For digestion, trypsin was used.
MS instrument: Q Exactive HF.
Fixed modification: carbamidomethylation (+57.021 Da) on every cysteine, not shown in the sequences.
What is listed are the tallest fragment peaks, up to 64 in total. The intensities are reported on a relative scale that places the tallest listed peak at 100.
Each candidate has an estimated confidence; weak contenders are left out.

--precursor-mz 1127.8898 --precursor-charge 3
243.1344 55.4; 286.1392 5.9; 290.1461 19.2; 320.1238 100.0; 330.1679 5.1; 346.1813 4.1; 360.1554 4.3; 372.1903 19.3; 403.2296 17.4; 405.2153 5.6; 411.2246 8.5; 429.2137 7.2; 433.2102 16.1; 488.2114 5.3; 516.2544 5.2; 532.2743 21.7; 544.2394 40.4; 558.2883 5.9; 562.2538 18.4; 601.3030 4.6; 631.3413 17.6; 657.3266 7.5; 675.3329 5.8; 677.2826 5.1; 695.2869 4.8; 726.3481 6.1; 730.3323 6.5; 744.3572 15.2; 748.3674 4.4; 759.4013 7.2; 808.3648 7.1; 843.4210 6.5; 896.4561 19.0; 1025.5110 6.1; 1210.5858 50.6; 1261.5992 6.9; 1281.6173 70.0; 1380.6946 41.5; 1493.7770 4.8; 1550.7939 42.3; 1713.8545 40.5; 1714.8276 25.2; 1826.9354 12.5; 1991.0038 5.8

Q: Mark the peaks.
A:
320.1238: int FGD
1281.6173: y_11
243.1344: b_2
1210.5858: y_10
1550.7939: y_14
1380.6946: y_12
1713.8545: y_15
544.2394: b_5-H2O
532.2743: y_4
372.1903: b_3-H2O
290.1461: y_2
896.4561: y_7
562.2538: b_5
631.3413: y_5
403.2296: y_3
433.2102: int LFGD
744.3572: b_7-H2O
1826.9354: y_16
657.3266: b_6-H2O
429.2137: b_4-H2O
759.4013: y_6
843.4210: b_8-H2O
1025.5110: y_8
286.1392: int GDL
675.3329: b_6
330.1679: int LDT
1493.7770: y_13

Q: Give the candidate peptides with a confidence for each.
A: ELFGDLSVLDTSDYLYGLVAGQEHQVEIDR (99%)